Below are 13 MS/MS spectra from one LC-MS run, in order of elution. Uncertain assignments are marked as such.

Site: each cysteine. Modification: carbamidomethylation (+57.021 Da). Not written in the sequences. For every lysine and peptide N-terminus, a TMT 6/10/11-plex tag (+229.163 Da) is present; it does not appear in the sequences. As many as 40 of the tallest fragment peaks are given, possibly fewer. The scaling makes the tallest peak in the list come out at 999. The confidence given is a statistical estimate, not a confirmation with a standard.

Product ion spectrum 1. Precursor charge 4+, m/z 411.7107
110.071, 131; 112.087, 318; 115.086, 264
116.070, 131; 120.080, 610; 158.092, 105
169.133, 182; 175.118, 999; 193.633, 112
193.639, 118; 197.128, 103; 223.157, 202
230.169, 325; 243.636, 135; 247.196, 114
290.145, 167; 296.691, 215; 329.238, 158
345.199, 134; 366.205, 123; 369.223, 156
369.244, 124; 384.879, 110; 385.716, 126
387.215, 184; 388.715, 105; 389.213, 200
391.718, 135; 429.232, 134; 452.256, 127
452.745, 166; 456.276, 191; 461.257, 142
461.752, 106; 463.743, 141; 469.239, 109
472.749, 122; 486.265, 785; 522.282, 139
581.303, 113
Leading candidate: RSFS[Phospho]SQRPVDR [70%] / RS[Phospho]FSSQRPVDR [15%] / RSFSS[Phospho]QRPVDR [10%]
These differ only in where the modification sits.
Identified fragments (best match): y1 (175.12) | y4 (486.27) | immonium F (120.08) | cleaved tag (230.17) | immonium R-NH3 (112.09) | y3 (389.21) | b2-NH3 (456.28) | precursor-H3PO4^4 (387.22) | internal PV-CO (169.13) | y2 (290.15) | b6-H3PO4^2 (452.75) | y8-H3PO4^2 (463.74) | y4^2 (243.64) | b4-H3PO4^2 (345.20) | y7^2 (429.23) | y6^2 (385.72) | b1^2 (193.64) | y4-NH3 (469.24) | y1-NH3 (158.09) | b5-H3PO4^2 (388.72) | internal PV (197.13)

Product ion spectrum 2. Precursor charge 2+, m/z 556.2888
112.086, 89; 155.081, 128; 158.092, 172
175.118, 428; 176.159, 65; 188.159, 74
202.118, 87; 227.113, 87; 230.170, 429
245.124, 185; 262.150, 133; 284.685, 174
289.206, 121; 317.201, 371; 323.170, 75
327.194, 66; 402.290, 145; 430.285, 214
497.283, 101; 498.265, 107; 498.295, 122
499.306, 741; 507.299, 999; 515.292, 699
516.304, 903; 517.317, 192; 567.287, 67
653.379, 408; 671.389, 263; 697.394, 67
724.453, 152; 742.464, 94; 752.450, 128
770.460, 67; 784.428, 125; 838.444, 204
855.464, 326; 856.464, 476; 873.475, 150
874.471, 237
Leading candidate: SLS[Phospho]PGVSR [99%]
Identified fragments: precursor-H3PO4^2 (507.30) | b3-H3PO4 (499.31) | y5 (515.29) | cleaved tag (230.17) | y1 (175.12) | b5-H3PO4 (653.38) | b1 (317.20) | b2 (430.29) | y2-NH3 (245.12) | y1-NH3 (158.09) | a2 (402.29) | y2 (262.15) | internal PG (155.08) | b6-H3PO4 (752.45) | a1 (289.21) | y5-NH3 (498.27) | y5-H2O (497.28) | immonium R-NH3 (112.09) | y7-H3PO4 (697.39)

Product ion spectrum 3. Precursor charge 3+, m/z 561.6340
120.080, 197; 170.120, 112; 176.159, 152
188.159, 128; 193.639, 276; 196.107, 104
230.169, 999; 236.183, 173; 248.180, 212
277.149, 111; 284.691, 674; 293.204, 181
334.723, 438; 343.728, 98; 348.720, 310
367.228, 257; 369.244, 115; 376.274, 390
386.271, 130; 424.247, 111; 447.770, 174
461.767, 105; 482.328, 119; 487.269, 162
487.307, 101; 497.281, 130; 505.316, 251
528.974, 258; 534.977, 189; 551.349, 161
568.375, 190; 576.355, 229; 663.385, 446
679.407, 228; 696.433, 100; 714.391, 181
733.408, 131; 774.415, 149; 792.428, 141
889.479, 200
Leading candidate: RLS[Phospho]QPESAEK [99%]
Identified fragments: cleaved tag (230.17) | b3-H3PO4^2 (284.69) | y4 (663.39) | y1 (376.27) | b4-H3PO4^2 (348.72) | b1^2 (193.64) | precursor-H3PO4^3 (528.97) | y2 (505.32) | y3 (576.36) | y6 (889.48) | b3-H3PO4 (568.38) | y5-H2O (774.42) | y5 (792.43) | b1 (386.27) | b2-NH3 (482.33) | b6-H3PO4^2 (461.77) | y2-H2O (487.31) | b4-H3PO4 (696.43)

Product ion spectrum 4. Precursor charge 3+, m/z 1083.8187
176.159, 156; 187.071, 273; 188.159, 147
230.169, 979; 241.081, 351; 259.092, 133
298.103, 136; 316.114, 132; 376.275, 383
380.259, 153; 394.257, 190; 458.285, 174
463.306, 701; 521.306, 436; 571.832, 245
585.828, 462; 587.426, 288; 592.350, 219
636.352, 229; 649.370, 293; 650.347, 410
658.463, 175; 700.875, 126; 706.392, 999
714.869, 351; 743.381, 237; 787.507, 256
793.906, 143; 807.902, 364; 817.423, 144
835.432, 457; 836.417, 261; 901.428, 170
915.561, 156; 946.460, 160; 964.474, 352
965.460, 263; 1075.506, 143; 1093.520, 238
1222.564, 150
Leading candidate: KAEQGS[Phospho]EEEGEGEEEEEEGGESK [99%]
Identified fragments: y5 (706.39) | cleaved tag (230.17) | y2 (463.31) | b7-H3PO4^2 (585.83) | y6 (835.43) | b6-H3PO4^2 (521.31) | b8-H3PO4^2 (650.35) | y1 (376.28) | b11-H3PO4^2 (807.90) | y7 (964.47) | internal EE-H2O (241.08) | b9-H3PO4^2 (714.87) | y4 (649.37) | b1 (587.43) | internal EG (187.07) | b14-H3PO4^2 (965.46) | b12-H3PO4^2 (836.42) | b3 (787.51) | y8 (1093.52) | b10-H3PO4^2 (743.38) | y3 (592.35) | b3^2 (394.26) | b2 (658.46) | b4^2 (458.29) | y7-H2O (946.46) | b4 (915.56) | y9 (1222.56) | y6-H2O (817.42) | y8-H2O (1075.51) | internal EEG-H2O (298.10) | internal EE (259.09) | internal EEG (316.11)

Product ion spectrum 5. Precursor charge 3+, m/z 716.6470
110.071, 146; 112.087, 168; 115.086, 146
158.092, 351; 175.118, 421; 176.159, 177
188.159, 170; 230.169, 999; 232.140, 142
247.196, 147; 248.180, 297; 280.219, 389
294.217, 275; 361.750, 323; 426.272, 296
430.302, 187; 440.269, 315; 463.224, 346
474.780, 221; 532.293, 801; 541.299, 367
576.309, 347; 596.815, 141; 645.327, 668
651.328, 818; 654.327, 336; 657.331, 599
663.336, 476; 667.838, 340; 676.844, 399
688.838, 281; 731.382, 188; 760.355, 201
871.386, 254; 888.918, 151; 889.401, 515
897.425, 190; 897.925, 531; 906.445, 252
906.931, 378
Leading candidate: KYES[Phospho]DEDS[Phospho]LGSSGR [99%]
Identified fragments: cleaved tag (230.17) | b5-H3PO4^2 (532.29) | y7-H3PO4 (645.33) | y9-H3PO4 (889.40) | y1 (175.12) | y1-NH3 (158.09) | y6 (576.31) | y5 (463.22) | b7-H3PO4^2 (654.33) | b3^2 (440.27) | b1^2 (294.22) | b4-H3PO4^2 (474.78) | y8-H3PO4 (760.36) | immonium R-NH3 (112.09) | y2 (232.14) | b6-H3PO4^2 (596.82)

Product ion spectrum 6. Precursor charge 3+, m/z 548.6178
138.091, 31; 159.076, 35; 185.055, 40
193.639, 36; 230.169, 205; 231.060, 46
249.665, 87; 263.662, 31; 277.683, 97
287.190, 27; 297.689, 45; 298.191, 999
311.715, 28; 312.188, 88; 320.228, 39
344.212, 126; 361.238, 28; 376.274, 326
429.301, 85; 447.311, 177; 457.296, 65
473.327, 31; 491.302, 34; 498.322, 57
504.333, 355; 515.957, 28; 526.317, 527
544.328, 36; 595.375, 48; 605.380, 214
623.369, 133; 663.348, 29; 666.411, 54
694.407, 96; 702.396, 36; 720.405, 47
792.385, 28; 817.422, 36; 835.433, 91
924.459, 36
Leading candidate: RVS[Phospho]ISEGDDK [80%] / RVSIS[Phospho]EGDDK [10%]
These differ only in where the modification sits.
Identified fragments (best match): y1 (376.27) | cleaved tag (230.17) | b3-H3PO4^2 (277.68) | b5-NH3 (835.43) | b1^2 (193.64) | y2 (491.30) | y4 (663.35) | precursor-H3PO4^3 (515.96) | y5 (792.39)

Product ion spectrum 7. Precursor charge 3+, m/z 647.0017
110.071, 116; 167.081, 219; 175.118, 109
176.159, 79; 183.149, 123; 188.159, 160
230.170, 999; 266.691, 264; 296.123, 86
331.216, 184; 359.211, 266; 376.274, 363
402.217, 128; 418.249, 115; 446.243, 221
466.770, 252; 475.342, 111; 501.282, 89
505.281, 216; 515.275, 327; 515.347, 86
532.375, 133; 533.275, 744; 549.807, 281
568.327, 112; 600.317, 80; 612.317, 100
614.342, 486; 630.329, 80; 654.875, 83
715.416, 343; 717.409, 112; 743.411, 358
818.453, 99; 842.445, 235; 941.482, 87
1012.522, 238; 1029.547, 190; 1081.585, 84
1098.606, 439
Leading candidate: ESSPIPS[Phospho]PTSDRK [99%]
Identified fragments: cleaved tag (230.17) | b3 (533.28) | precursor-H3PO4^3 (614.34) | y8-H3PO4 (1098.61) | y1 (376.27) | b5 (743.41) | a5 (715.42) | y8-H3PO4^2 (549.81) | b1 (359.21) | y2^2 (266.69) | y6^2 (466.77) | b2 (446.24) | a3 (505.28) | a1 (331.22) | y2 (532.38) | y5^2 (418.25) | y4-NH3 (717.41) | b4-H2O (612.32) | y5-NH3 (818.45) | y7-H3PO4^2 (501.28) | y2-NH3 (515.35) | y10-H3PO4^2 (654.88) | b4 (630.33)

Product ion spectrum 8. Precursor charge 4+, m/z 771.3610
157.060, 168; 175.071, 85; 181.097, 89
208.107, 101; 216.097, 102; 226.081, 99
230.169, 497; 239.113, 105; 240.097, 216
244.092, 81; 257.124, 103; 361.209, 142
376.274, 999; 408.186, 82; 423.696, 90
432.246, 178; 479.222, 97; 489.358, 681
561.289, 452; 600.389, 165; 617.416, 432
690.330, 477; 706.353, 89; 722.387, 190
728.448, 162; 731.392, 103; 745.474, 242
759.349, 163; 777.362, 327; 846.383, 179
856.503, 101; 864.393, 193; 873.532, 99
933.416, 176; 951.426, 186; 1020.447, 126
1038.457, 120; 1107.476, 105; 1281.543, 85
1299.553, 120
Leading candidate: MAEESSSSSSSSS[Phospho]PTAATSQQQQLK [55%] / MAEESSSSSSSSSPTAATS[Phospho]QQQQLK [10%] / MAEESSSSSSSSSPTAAT[Phospho]SQQQQLK [10%] / MAEESSSSSSSSSPT[Phospho]AATSQQQQLK [5%] / anything else [20%]
These differ only in where the modification sits.
Identified fragments (best match): y1 (376.27) | y2 (489.36) | cleaved tag (230.17) | b4 (690.33) | b3 (561.29) | y3 (617.42) | b5 (777.36) | y4 (745.47) | b6 (864.39) | b7 (951.43) | b6-H2O (846.38) | b2 (432.25) | b7-H2O (933.42) | internal SS-H2O (157.06) | y3-NH3 (600.39) | b5-H2O (759.35) | y4-NH3 (728.45) | b1 (361.21) | b8-H2O (1020.45) | b8 (1038.46) | b11 (1299.55) | b9-H2O (1107.48) | internal QQ (257.12) | internal SQ (216.10) | y5-NH3 (856.50) | y5 (873.53) | internal SS (175.07) | b11-H2O (1281.54)

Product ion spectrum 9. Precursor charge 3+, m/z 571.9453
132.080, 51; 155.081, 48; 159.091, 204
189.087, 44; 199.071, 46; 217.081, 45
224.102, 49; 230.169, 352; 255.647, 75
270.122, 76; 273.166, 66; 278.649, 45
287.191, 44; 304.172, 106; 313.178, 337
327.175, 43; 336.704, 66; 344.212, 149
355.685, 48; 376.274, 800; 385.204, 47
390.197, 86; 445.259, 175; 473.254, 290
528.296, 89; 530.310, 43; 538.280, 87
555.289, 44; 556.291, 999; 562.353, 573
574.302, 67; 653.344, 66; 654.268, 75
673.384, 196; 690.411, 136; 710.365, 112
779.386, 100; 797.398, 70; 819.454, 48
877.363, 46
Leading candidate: GGET[Phospho]PGSEQWK [99%]
Identified fragments: b4-H3PO4 (556.29) | y1 (376.27) | y2 (562.35) | cleaved tag (230.17) | b3 (473.25) | immonium W (159.09) | y3-NH3 (673.38) | a3 (445.26) | b2 (344.21) | y3 (690.41) | b6-H3PO4 (710.37) | b4 (654.27) | b7-H3PO4 (797.40) | b5-H3PO4 (653.34) | y2-NH3^2 (273.17) | y4 (819.45) | internal PG (155.08) | internal SE-H2O (199.07) | b7-H2O (877.36) | internal SE (217.08) | internal SE-CO (189.09) | b1 (287.19)

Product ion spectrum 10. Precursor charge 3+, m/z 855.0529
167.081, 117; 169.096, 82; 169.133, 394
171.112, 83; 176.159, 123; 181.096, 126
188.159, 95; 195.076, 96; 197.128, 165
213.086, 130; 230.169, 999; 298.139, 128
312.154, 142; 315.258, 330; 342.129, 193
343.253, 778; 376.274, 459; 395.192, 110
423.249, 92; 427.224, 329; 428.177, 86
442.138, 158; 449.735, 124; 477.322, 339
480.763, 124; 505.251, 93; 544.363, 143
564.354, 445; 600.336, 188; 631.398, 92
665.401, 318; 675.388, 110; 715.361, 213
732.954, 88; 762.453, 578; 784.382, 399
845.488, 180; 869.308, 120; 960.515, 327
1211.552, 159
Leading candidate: IPCDS[Phospho]PQSDPVDT[Phospho]PTSTK [99%]
Identified fragments: cleaved tag (230.17) | b1 (343.25) | y5 (762.45) | y1 (376.27) | y3 (564.35) | b5-H3PO4 (784.38) | internal PV-CO (169.13) | y2 (477.32) | a1 (315.26) | y7-H3PO4 (960.52) | y4 (665.40) | b4 (715.36) | b3 (600.34) | y6-H3PO4 (845.49) | internal PV (197.13) | b9-H3PO4 (1211.55) | internal DPV (312.15) | internal DP (213.09) | y7-H3PO4^2 (480.76) | y6-H3PO4^2 (423.25) | internal PQSD (428.18)

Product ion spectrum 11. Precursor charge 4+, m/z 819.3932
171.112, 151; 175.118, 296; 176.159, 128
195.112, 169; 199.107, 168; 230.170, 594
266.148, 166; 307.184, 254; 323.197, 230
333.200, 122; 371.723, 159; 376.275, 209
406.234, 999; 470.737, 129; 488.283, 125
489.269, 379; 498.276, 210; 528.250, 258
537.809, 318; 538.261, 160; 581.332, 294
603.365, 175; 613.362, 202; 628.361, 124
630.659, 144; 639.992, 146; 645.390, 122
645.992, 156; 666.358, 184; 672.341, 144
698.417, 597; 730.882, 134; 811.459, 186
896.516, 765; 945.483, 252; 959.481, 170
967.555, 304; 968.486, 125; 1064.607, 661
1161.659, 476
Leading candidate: SATRPS[Phospho]PS[Phospho]PERSSTGPEPPAPTPLLAER [50%] / SATRPS[Phospho]PSPERSS[Phospho]TGPEPPAPTPLLAER [15%] / SATRPS[Phospho]PSPERS[Phospho]STGPEPPAPTPLLAER [10%] / SATRPS[Phospho]PSPERSST[Phospho]GPEPPAPTPLLAER [10%] / anything else [15%]
These differ only in where the modification sits.
Identified fragments (best match): b6-H3PO4^2 (406.23) | y8 (896.52) | y10 (1064.61) | y6 (698.42) | cleaved tag (230.17) | y11 (1161.66) | y9 (967.56) | y1 (175.12) | y11^2 (581.33) | b4^2 (323.20) | b6-H3PO4 (811.46) | internal PP (195.11) | internal PT (199.11) | internal PPA (266.15) | b8-H3PO4^2 (538.26) | b5^2 (371.72) | internal PT-CO (171.11) | y4 (488.28) | b4-NH3 (628.36) | b4 (645.39)

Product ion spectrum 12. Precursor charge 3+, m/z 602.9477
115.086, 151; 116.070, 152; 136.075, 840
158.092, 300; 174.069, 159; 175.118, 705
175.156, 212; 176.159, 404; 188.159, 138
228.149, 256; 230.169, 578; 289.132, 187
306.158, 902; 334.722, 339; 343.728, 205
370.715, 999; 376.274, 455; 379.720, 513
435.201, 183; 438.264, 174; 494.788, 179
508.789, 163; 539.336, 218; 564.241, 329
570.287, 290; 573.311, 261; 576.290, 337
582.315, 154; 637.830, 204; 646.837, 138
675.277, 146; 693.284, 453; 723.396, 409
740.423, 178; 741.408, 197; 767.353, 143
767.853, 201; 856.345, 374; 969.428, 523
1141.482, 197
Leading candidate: S[Phospho]RLGDLYEEEMR [99%]
Identified fragments: b5-H3PO4^2 (370.72) | y2 (306.16) | immonium Y (136.08) | y1 (175.12) | cleaved tag (230.17) | y7 (969.43) | y5 (693.28) | y6 (856.35) | y4 (564.24) | y1-NH3 (158.09) | precursor-H3PO4^3 (570.29) | b8-H3PO4^2 (573.31) | b2-H3PO4^2 (228.15) | b9-H3PO4^2 (637.83) | y9 (1141.48) | y2-NH3 (289.13) | y3 (435.20) | b5-H3PO4 (740.42) | b7-H3PO4^2 (508.79) | y5-H2O (675.28)

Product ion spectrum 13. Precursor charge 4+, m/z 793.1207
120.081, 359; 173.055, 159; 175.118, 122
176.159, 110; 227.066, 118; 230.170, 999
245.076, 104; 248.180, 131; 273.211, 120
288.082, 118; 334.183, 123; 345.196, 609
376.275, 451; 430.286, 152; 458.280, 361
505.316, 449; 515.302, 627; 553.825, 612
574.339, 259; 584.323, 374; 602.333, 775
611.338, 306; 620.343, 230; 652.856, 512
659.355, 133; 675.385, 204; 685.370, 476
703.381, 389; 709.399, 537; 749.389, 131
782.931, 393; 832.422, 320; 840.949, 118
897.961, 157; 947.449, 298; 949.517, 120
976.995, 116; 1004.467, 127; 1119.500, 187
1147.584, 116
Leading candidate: DLGSTEDGDGTDDFLT[Phospho]DKEDEK [99%]
Identified fragments: cleaved tag (230.17) | b4 (602.33) | b3 (515.30) | y5^2 (553.83) | b1 (345.20) | y8-H3PO4^2 (709.40) | y7-H3PO4^2 (652.86) | b5-H2O (685.37) | y1 (376.28) | y2 (505.32) | y9-H3PO4^2 (782.93) | b5 (703.38) | b4-H2O (584.32) | b2 (458.28) | immonium F (120.08) | b6 (832.42) | y6^2 (611.34) | b7 (947.45) | a4 (574.34) | y3 (620.34) | a5 (675.39) | b9 (1119.50) | internal DG (173.06) | y11-H3PO4^2 (897.96) | a2 (430.29) | y4 (749.39) | b8 (1004.47) | internal ED-H2O (227.07) | internal DGD (288.08) | y13-H3PO4^2 (977.00) | internal ED (245.08)

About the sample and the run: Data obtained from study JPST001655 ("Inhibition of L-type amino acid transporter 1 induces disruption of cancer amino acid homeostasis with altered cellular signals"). Source species: Homo sapiens. Protein cleavage by trypsin. Instrument of acquisition: Q Exactive.